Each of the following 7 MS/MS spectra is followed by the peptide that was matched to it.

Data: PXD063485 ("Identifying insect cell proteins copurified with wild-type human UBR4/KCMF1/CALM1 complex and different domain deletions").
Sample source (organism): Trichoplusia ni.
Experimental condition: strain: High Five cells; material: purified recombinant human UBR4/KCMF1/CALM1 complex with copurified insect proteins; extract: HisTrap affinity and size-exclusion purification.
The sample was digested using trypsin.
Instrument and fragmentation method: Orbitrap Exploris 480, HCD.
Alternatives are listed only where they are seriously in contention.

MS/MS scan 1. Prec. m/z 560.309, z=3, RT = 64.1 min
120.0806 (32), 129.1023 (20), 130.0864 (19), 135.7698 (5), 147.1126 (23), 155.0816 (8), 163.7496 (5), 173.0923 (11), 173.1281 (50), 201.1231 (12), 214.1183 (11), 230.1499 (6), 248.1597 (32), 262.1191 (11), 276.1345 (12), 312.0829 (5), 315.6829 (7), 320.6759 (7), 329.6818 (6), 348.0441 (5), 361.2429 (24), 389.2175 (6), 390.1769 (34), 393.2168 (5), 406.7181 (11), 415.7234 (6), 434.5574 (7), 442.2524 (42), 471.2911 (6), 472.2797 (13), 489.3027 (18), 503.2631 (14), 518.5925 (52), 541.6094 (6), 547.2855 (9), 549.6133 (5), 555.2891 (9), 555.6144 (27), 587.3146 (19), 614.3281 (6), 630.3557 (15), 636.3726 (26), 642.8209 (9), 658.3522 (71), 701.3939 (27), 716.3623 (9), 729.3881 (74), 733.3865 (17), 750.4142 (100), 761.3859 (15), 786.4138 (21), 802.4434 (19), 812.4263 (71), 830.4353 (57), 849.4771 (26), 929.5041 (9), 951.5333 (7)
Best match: SIRETAATVNFQLTK - 99%
Peak labels: {"imm(F)": 120.08, "y1-H2O+": 129.10, "y1-NH3+": 130.09, "y1+": 147.11, "int. TA-H2O": 155.08, "int. TA": 173.09, "a2+": 173.13, "b2+": 201.12, "int. VN": 214.12, "y2-H2O+": 230.15, "y2+": 248.16, "int. NF": 262.12, "int. FQ": 276.13, "b6-H2O++": 320.68, "b6++": 329.68, "y3+": 361.24, "int. FQL": 389.22, "int. NFQ": 390.18, "b8-H2O++": 406.72, "b8++": 415.72, "y4-H2O+": 471.29, "y4-NH3+": 472.28, "y4+": 489.30, "int. NFQL": 503.26, "b5+": 587.31, "a6+": 630.36, "y5+": 636.37, "b6+": 658.35, "a7+": 701.39, "b7+": 729.39, "y6-NH3+": 733.39, "y6+": 750.41, "a8+": 802.44, "b8-H2O+": 812.43, "b8+": 830.44, "y7+": 849.48, "b9+": 929.50}

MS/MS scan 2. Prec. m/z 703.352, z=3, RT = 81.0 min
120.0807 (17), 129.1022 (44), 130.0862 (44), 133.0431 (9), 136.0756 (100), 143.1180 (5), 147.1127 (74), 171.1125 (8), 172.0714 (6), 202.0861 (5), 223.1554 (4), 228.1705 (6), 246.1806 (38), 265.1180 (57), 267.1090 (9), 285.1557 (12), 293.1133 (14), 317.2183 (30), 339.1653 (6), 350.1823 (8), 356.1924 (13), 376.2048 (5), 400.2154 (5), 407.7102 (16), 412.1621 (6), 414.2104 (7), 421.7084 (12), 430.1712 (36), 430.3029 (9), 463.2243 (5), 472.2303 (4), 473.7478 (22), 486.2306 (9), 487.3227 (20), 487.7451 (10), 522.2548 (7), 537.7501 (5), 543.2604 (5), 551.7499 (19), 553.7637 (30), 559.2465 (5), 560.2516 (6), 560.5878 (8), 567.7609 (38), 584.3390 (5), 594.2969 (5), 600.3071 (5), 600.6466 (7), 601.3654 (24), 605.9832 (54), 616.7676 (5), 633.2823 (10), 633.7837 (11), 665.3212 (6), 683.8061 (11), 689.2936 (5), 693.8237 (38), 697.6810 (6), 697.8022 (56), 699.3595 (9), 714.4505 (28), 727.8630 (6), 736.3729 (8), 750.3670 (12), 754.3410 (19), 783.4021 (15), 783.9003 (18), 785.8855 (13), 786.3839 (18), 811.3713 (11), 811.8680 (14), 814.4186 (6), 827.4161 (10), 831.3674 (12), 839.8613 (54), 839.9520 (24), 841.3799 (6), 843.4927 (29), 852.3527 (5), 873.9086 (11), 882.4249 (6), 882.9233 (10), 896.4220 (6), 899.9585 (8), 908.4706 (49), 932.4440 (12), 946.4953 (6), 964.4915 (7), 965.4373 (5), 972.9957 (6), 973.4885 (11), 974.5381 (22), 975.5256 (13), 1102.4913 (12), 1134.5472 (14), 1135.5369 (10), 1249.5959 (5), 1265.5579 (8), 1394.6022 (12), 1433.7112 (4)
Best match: YEHLRQFC[Carbamidomethyl]MELNGLAVK - 99%
Peak labels: {"imm(F)": 120.08, "y1-H2O+": 129.10, "y1-NH3+": 130.09, "imm(C(cam))": 133.04, "imm(Y)": 136.08, "int. GL-CO": 143.12, "y1+": 147.11, "int. GL": 171.11, "int. NG": 172.07, "y2-H2O+": 228.17, "y2+": 246.18, "a2+": 265.12, "int. EH": 267.11, "int. LNG": 285.16, "b2+": 293.11, "y3+": 317.22, "b5++": 350.18, "int. NGLA": 356.19, "b3-H2O+": 412.16, "b6++": 414.21, "b3+": 430.17, "y4+": 430.30, "y5+": 487.32, "b7++": 487.75, "b4+": 543.26, "b8-NH3++": 559.25, "b8++": 567.76, "y6-NH3+": 584.34, "y6+": 601.37, "y15+++": 605.98, "b9++": 633.28, "b9++ isotope": 633.78, "b10-NH3++": 689.29, "p-NH3+++": 697.68, "b10++": 697.80, "b5+": 699.36, "y7+": 714.45, "b11++": 754.34, "y13++": 783.40, "y13++ isotope": 783.90, "b12++": 811.37, "b12++ isotope": 811.87, "b6+": 827.42, "b13-NH3++": 831.37, "y14++": 839.95, "y8+": 843.49, "b14++": 896.42, "y15-NH3++": 899.96, "y15++": 908.47, "y16-NH3++": 964.49, "y16++": 973.00, "y9+": 974.54, "y10+": 1134.55, "b9+": 1265.56, "b10+": 1394.60}

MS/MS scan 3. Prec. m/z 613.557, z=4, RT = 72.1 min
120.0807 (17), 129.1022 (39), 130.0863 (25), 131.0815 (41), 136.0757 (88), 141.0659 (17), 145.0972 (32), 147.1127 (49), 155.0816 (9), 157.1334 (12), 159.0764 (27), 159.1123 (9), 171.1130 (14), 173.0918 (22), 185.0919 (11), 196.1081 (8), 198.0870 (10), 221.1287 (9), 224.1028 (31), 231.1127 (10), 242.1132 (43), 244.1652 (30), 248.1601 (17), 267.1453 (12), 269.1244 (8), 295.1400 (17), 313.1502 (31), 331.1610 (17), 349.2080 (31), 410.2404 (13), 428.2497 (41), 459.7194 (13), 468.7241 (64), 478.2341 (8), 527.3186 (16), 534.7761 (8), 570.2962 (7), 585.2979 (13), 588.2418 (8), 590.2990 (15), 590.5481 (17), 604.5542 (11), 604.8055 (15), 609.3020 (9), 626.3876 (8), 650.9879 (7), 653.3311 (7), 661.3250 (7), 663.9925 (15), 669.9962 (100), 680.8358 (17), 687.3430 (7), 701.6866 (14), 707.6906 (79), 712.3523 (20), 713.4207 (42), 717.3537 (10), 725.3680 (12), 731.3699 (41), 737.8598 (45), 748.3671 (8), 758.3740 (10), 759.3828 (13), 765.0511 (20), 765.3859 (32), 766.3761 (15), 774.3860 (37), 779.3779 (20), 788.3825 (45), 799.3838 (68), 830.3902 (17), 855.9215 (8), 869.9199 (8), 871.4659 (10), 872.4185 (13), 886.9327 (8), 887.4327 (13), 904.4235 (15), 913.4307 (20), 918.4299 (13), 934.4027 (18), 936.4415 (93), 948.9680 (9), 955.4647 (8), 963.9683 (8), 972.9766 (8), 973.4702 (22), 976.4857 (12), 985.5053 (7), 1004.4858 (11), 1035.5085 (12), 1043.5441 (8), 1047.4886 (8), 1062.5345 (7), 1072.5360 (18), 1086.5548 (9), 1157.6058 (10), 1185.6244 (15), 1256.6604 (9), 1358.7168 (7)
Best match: GTTAIGSARDTVANTVHSTFDTTK - 99%
Peak labels: {"imm(F)": 120.08, "y1-H2O+": 129.10, "y1-NH3+": 130.09, "a2+": 131.08, "b2-H2O+": 141.07, "int. TA-CO": 145.10, "y1+": 147.11, "int. TA-H2O": 155.08, "b2+": 159.08, "int. IG": 171.11, "int. TA": 173.09, "b3-H2O+": 242.11, "y2+": 248.16, "b4-H2O+": 313.15, "b4+": 331.16, "y3+": 349.21, "y8-H2O++": 459.72, "y8++": 468.72, "p-NH3++++": 609.30, "y18+++": 650.99, "y12++": 661.33, "y19+++": 670.00, "y20+++": 707.69, "y6+": 712.35, "y21+++": 731.37, "y22+++": 765.05, "y22+++ isotope": 765.39, "y7+": 799.38, "b10-NH3+": 913.43, "y8-H2O+": 918.43, "y8+": 936.44, "y19++": 1004.49, "y9+": 1035.51}

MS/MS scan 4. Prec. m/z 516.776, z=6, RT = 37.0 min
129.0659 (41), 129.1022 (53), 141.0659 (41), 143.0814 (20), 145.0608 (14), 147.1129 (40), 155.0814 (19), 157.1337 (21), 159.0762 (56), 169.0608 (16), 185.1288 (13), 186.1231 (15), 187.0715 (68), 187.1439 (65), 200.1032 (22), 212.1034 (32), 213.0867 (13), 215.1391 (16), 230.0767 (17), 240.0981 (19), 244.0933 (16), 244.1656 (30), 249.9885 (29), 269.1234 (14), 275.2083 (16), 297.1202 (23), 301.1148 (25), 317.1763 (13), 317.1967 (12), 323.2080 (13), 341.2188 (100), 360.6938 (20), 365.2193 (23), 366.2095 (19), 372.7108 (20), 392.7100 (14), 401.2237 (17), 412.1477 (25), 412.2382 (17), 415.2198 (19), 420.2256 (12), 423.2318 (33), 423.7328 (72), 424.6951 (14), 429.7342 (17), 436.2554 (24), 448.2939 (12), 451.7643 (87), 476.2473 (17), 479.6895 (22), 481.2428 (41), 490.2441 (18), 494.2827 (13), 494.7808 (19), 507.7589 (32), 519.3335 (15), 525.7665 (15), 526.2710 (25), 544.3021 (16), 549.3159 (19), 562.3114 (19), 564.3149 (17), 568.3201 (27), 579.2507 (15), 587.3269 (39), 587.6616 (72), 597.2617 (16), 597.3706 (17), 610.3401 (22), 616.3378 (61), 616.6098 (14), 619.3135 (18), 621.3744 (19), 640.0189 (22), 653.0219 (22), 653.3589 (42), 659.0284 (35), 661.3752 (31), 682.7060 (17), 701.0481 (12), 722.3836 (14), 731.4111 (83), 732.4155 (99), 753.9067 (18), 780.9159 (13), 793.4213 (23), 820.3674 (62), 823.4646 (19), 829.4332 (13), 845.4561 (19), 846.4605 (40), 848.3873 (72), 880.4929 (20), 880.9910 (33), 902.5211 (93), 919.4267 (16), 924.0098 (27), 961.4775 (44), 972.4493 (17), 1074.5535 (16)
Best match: EGAGDGKPPGLAAGASGGPARPPPQPAHKQPPK - 99%
Peak labels: {"y1-H2O+": 129.10, "y1+": 147.11, "a2+": 159.08, "b2-H2O+": 169.06, "b2+": 187.07, "int. AAG": 200.10, "int. GGP": 212.10, "int. GDG": 230.08, "b3-H2O+": 240.10, "int. AGD": 244.09, "y2+": 244.17, "b4-H2O+": 297.12, "int. GAGD": 301.11, "y3-H2O+": 323.21, "y3+": 341.22, "int. PPGL": 365.22, "b5-H2O+": 412.15, "int. PPPQ": 420.23, "b10-H2O++": 424.70, "int. PPGLA": 436.26, "y8++": 451.76, "b11-H2O++": 481.24, "b11++": 490.24, "b12++": 525.77, "y15+++": 549.32, "int. PAHKQ": 562.31, "y10++": 564.31, "y16+++": 568.32, "y17+++": 587.33, "y17+++ isotope": 587.66, "b7-H2O+": 597.26, "y5+": 597.37, "y18+++": 616.34, "y19+++": 640.02, "y20+++": 659.03, "y12++": 661.38, "y21+++": 682.71, "y15++": 823.46, "b10-H2O+": 848.39, "y17++": 880.49, "y17++ isotope": 880.99, "y8+": 902.52, "y18++": 924.01, "b11-H2O+": 961.48}

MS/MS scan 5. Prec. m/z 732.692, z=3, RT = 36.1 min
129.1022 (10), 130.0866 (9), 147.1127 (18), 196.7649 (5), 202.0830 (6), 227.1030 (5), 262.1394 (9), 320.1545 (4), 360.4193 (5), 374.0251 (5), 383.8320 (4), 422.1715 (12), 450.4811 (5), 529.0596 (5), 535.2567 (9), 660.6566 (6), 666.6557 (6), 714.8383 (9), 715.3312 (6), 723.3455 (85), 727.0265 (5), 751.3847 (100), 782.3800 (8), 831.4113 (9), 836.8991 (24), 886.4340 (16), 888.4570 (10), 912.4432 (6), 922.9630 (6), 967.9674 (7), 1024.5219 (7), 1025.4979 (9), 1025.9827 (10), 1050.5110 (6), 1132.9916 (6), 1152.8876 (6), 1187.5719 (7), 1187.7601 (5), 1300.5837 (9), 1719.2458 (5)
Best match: THRLQDPHEREYVLC[Carbamidomethyl]DK - 90%
Peak labels: {"y1-H2O+": 129.10, "y1-NH3+": 130.09, "y1+": 147.11, "y2+": 262.14, "y3+": 422.17, "y4+": 535.26, "y11-NH3++": 714.84, "y11++": 723.35, "b6+": 751.38, "b13++": 831.41, "b15++": 967.97}

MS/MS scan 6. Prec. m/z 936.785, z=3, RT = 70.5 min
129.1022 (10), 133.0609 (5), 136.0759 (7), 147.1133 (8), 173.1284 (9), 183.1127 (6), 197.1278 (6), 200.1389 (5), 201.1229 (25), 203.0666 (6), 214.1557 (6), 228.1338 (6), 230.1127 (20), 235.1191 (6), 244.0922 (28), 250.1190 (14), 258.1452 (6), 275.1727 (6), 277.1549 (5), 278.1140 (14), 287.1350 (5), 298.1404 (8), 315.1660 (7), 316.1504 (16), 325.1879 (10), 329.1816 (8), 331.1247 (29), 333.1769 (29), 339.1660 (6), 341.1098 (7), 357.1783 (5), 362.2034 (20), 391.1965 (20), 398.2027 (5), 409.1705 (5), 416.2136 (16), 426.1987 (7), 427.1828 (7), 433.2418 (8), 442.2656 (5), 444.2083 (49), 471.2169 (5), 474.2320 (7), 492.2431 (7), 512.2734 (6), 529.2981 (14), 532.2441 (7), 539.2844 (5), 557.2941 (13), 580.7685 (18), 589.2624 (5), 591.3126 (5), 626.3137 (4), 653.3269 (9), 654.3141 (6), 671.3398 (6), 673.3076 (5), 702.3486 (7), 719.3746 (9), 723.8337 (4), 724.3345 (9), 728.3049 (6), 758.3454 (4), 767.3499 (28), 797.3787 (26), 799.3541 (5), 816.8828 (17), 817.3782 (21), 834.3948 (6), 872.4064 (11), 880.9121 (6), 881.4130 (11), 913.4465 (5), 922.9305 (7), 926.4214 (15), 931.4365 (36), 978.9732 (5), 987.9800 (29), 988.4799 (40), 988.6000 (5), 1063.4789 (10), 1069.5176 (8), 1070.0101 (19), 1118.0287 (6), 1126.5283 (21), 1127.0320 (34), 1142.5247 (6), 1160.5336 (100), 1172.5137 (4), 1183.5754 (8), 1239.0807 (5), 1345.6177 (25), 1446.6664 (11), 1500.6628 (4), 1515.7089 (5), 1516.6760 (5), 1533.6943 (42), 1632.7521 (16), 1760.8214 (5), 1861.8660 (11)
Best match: LSDQINYLTQVSTGQPHEGSGYASQK - 99%
Peak labels: {"y1-H2O+": 129.10, "imm(Y)": 136.08, "y1+": 147.11, "a2+": 173.13, "b2-H2O+": 183.11, "int. IN-CO": 200.14, "b2+": 201.12, "int. SD": 203.07, "int. IN": 228.13, "int. TQ": 230.11, "int. PH": 235.12, "int. DQ": 244.09, "int. NY-CO": 250.12, "y2-NH3+": 258.15, "y2+": 275.17, "int. YL": 277.15, "int. NY": 278.11, "int. TGQ": 287.14, "b3-H2O+": 298.14, "int. QVS": 315.17, "b3+": 316.15, "int. TQV": 329.18, "int. SDQ": 331.12, "int. DQI": 357.18, "y3+": 362.20, "int. INY": 391.20, "y4-NH3+": 416.21, "b4-H2O+": 426.20, "b4-NH3+": 427.18, "y4+": 433.24, "int. LTQV": 442.27, "b4+": 444.21, "int. DQIN": 471.22, "int. NYLT": 492.24, "a5+": 529.30, "y10++": 532.24, "b5-H2O+": 539.28, "b5+": 557.29, "y11++": 580.77, "y6+": 653.33, "b6-NH3+": 654.31, "b6+": 671.34, "y13++": 673.31, "y14++": 723.83, "y15-H2O++": 758.35, "y15++": 767.35, "y8+": 797.38, "y16++": 816.88, "b7-NH3+": 817.38, "b7+": 834.39, "y17-NH3++": 872.41, "y17++": 880.91, "y17++ isotope": 881.41, "y18-NH3++": 922.93, "y9+": 926.42, "y18++": 931.44, "y19-H2O++": 978.97, "y19++": 987.98, "y19++ isotope": 988.48, "y10+": 1063.48, "y20++": 1069.52, "b20-NH3++": 1070.01, "y21-NH3++": 1118.03, "y21++": 1126.53, "y21++ isotope": 1127.03, "y11-H2O+": 1142.52, "y11+": 1160.53, "y13+": 1345.62, "y14+": 1446.67, "y15-NH3+": 1516.68, "y15+": 1533.69, "y16+": 1632.75, "y17+": 1760.82, "y18+": 1861.87}

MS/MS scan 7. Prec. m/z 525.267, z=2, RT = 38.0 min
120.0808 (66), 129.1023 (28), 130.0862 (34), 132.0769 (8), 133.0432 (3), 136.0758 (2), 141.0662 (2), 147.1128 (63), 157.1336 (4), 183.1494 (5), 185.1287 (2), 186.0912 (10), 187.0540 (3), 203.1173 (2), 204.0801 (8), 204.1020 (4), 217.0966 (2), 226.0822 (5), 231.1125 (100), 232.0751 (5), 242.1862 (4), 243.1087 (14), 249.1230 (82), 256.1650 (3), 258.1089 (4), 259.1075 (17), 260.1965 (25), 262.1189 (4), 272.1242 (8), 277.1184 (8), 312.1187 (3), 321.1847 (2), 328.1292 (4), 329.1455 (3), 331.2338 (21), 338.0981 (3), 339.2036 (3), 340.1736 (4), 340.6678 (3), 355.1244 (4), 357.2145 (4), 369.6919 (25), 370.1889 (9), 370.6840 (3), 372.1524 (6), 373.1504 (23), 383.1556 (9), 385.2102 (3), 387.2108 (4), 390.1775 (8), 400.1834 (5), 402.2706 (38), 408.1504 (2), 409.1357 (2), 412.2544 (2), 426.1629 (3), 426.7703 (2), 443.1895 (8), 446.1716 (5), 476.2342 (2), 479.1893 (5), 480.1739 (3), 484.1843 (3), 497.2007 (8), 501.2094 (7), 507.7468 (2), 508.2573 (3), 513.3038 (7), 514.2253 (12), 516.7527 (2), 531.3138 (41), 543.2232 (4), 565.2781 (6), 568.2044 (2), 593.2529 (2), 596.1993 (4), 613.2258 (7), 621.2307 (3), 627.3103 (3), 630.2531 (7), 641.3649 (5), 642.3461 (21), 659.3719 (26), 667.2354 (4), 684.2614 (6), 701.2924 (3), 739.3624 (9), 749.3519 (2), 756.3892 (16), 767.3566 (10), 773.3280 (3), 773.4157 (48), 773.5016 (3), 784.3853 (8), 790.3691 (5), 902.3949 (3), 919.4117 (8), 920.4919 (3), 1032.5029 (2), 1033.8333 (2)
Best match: EFNQEAAIK - 99%
Peak labels: {"imm(F)": 120.08, "y1-H2O+": 129.10, "y1-NH3+": 130.09, "y1+": 147.11, "int. AI-CO": 157.13, "int. AI": 185.13, "y2-H2O+": 242.19, "int. NQ": 243.11, "a2+": 249.12, "int. AAI": 256.17, "int. QE": 258.11, "b2-H2O+": 259.11, "y2+": 260.20, "int. FN": 262.12, "int. EAA": 272.12, "b2+": 277.12, "y6-H2O++": 321.18, "int. QEA": 329.15, "y3+": 331.23, "int. NQE": 372.15, "b3-H2O+": 373.15, "int. EAAI": 385.21, "y7++": 387.21, "int. FNQ": 390.18, "int. QEAA": 400.18, "y4+": 402.27, "int. NQEA": 443.19, "b4-H2O+": 501.21, "y5-H2O+": 513.30, "p-NH3++": 516.75, "y5+": 531.31, "b5-H2O+": 630.25, "y6-H2O+": 641.36, "y6-NH3+": 642.35, "y6+": 659.37, "b6-H2O+": 701.29, "y7-NH3+": 756.39, "y7+": 773.42, "y8+": 920.49}